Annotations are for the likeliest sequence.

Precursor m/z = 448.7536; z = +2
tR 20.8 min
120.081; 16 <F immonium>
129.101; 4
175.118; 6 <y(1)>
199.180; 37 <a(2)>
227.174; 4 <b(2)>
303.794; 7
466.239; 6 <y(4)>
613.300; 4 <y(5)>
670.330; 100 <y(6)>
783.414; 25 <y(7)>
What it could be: {"LLGFSGFR": 0.99}
Modified residues: none
Error: +1.2 ppm
Intensity explained: 95%
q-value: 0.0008
Species: Escherichia coli
Order not shown by the fragments: S5-F7

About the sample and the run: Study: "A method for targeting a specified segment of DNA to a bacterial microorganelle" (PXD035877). The origin of the sample is Escherichia coli. Conditions of this sample: strain: JW0336 (Keio collection, lacI deletion); material: affinity-purified Pdu microcompartments; treatment: L-arabinose induction; dose: 0.4% L-arabinose; time: 1 h induction; medium: M9 minimal medium with 0.2% glucose; extract: SDS-PAGE gel band tryptic digest; method: nanoLC C18, solariX XR FT-ICR, HCD MS/MS. Proteins were cut into peptides with trypsin. Ions fragmented via HCD.